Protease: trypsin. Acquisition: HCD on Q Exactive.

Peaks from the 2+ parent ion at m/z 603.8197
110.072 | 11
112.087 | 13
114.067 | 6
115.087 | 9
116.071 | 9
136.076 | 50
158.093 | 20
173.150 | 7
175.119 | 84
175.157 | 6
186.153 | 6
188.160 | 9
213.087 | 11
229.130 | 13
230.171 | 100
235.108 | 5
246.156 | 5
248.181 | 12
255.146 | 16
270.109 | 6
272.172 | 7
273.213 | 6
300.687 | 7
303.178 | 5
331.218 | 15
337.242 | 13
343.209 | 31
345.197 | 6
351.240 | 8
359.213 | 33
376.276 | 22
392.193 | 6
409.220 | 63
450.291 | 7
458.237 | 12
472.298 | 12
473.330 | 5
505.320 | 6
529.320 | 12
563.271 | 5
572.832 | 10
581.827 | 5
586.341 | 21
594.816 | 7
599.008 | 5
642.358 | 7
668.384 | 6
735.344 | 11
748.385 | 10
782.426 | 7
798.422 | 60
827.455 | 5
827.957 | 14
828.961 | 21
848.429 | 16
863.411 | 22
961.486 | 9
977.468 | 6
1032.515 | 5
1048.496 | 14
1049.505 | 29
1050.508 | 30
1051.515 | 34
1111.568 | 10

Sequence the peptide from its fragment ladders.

Since the precursor at m/z 603.8197 has charge 2+, its neutral mass is 1205.625 Da.

y-ion series, C-terminus onward, starting at 19.018 (water plus a proton):
y1 175.119: +156.101 = R
y2 246.156: +71.037 = A
y3 409.220: +163.064 = Y
y? 735.344: +326.124 = a gap consistent with Y + Y
y? 848.429: +113.085 = L/I
Delta mass, final y ion to intact peptide (MH+): 358.20 = E with the terminal +229.16

b fragments, read from the N-terminus, starting with one proton (1.007):
b1 359.213: +358.206 = E with the terminal +229.16
b2 472.298: +113.085 = L/I
b3 529.320: +57.022 = G
b4 586.341: +57.021 = G
b6 798.422: +212.081 = a mass that would fit D + P
b7 961.486: +163.064 = Y
b8 1032.515: +71.029 = A
Difference between MH+ less water and the last b ion: 156.11 = R

Partial sequence: (tmt)-ELGG<212.081>YAR. Leu and Ile weigh the same, so both are written L.

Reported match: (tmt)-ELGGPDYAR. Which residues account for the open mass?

The gap of 212.081 is PD, calculated 212.080.
The whole peptide comes to 1205.624 Da, against 1205.625 measured.

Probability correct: 99%
Fragment assignments: 112.087 [immonium R-NH3]; 136.076 [immonium Y]; 158.093 [y1-NH3]; 175.119 [y1]; 213.087 [internal PD]; 229.130 [y2-NH3]; 230.171 [tag ion]; 235.108 [internal YA]; 246.156 [y2]; 270.109 [internal GPD]; 331.218 [a1]; 359.213 [b1]; 392.193 [y3-NH3]; 409.220 [y3]; 472.298 [b2]; 529.320 [b3]; 586.341 [b4]; 594.816 [p-H2O++]; 735.344 [y7]; 798.422 [b6]; 848.429 [y8]; 961.486 [b7]; 1032.515 [b8]